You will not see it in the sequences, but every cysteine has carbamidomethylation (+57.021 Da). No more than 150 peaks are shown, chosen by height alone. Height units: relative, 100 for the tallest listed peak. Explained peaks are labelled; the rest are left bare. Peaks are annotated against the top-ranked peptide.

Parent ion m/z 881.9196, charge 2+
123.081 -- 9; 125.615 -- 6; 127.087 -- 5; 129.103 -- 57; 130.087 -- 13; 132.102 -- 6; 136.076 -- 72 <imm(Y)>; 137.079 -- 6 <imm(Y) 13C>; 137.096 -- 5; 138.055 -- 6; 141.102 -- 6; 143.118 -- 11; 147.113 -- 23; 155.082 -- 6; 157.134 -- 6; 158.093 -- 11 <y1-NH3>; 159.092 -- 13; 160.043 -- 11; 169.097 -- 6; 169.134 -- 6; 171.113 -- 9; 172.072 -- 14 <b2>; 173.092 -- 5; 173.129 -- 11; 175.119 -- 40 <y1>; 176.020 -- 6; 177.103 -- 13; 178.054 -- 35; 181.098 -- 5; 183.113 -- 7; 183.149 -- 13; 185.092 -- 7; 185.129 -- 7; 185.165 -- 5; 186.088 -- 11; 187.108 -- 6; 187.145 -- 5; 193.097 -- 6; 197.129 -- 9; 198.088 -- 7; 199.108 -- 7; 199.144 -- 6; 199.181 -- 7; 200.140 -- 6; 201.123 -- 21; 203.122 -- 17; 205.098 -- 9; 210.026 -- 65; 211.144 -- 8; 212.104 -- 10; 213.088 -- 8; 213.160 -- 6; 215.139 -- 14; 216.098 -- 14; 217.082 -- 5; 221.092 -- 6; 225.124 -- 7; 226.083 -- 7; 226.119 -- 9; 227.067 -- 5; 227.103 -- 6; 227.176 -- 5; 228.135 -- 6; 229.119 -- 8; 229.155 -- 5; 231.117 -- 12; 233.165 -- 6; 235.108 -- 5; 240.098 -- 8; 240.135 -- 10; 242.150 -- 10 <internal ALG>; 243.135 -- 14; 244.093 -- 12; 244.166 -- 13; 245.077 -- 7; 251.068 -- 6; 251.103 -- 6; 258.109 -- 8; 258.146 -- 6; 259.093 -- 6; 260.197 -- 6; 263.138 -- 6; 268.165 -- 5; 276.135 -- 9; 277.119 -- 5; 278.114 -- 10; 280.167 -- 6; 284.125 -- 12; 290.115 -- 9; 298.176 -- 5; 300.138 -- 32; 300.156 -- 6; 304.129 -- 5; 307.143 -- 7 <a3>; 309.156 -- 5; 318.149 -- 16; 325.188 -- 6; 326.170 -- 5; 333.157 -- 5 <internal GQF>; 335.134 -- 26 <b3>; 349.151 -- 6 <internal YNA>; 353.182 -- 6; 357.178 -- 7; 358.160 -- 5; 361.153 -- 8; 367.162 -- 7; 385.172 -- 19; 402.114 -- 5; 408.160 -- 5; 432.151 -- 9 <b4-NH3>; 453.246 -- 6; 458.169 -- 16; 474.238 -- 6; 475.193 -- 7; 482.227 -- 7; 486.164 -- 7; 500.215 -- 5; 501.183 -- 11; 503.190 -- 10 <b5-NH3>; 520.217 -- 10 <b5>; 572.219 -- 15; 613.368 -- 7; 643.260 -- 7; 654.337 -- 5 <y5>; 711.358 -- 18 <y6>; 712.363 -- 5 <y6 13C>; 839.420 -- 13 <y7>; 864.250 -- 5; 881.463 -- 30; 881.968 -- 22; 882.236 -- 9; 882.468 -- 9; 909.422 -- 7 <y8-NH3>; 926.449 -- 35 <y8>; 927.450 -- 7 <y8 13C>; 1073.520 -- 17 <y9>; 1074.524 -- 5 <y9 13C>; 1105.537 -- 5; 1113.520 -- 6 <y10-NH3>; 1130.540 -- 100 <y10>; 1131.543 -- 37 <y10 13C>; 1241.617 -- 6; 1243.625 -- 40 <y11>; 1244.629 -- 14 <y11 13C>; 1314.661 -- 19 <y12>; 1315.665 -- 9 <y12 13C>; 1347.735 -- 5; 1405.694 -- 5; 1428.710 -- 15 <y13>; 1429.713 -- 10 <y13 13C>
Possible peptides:
  NGYNALGFSQGGQFFR 99%
PTMs: none
Formula: C80H111N23O23
Calculated monoisotopic mass: 1761.8223 Da
Precursor mass error: +1.3 ppm
Matched intensity: 34%
Bonds covered: 11 of 15
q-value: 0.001
Neutral mass: 1761.825 Da
Order not fixed by the main ion series: N1-G2, G12-F15

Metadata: Proteins were cut into peptides with trypsin. Mass spectrometer Q Exactive, fragmentation HCD.